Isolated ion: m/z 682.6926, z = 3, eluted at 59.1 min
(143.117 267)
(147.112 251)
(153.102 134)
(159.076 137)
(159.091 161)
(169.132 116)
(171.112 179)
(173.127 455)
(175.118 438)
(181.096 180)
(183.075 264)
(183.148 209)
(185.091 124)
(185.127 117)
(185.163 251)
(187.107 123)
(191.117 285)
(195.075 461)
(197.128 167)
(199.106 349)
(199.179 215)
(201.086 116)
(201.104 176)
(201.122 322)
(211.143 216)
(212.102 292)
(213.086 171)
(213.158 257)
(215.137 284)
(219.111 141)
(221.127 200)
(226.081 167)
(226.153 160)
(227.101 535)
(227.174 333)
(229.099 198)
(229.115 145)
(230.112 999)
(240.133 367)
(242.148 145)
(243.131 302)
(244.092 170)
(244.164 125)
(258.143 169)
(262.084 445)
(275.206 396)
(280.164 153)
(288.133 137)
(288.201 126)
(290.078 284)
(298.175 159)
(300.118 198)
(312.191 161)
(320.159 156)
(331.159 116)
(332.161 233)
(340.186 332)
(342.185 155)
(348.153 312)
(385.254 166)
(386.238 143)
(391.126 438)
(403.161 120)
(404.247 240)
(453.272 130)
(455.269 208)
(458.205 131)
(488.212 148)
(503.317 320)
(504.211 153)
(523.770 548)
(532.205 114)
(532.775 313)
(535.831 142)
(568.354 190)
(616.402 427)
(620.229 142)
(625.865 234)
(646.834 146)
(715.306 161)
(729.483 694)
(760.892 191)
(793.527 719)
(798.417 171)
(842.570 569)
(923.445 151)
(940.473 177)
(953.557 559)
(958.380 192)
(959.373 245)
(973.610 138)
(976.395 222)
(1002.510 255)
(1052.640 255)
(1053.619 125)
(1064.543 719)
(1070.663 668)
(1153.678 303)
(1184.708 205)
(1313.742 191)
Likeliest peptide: TQTC(+57.02)ELENPMILLVEKK (prob. 99%)
Modifications: carbamidomethylation on C4
Molecular formula: C88H152N22O29S2
Matched intensity: 33%
Backbone bonds with an ion: 14 of 16
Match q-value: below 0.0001
Protein match: Mitochondria-targeted chaperonin (CPN60_1, B7FQ72)
Measured neutral mass: 2045.056 Da
Order not shown by the fragments: T1-Q2, C4-E5
Assigned peaks:
| m/z | ion |
|---|---|
| 147.11 | y1 |
| 275.21 | y2 |
| 404.25 | y3 |
| 503.32 | y4 |
| 616.40 | y5 |
| 729.48 | y6 |
| 842.57 | y7 |
| 973.61 | y8 |
| 1070.66 | y9 |
| 535.83 | y9++ |
| 1184.71 | y10 |
| 1313.74 | y11 |
| 230.11 | b2 |
| 331.16 | b3 |
| 620.23 | b5 |
| 976.40 | b8 |
| 386.24 | y3-H2O |
| 1052.64 | y9-H2O |
| 1053.62 | y9-NH3 |
| 212.10 | b2-H2O |
| 213.09 | b2-NH3 |
| 715.31 | b6-H2O |
| 958.38 | b8-H2O |
| 959.37 | b8-NH3 |
| 342.19 | PMI internal |
| 391.13 | TC(+57.02)E internal |
| 403.16 | C(+57.02)EL internal |
| 455.27 | PMIL internal |
| 504.21 | TC(+57.02)EL internal |
| 532.21 | C(+57.02)ELE internal |

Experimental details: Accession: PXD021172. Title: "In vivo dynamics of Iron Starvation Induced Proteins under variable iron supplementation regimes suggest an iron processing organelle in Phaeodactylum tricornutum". organism=Phaeodactylum tricornutum. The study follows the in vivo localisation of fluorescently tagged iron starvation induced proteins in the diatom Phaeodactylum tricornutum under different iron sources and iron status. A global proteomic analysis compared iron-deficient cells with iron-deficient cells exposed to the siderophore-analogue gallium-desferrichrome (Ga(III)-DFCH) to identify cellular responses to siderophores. Digested with trypsin. Data were collected on Q Exactive Plus.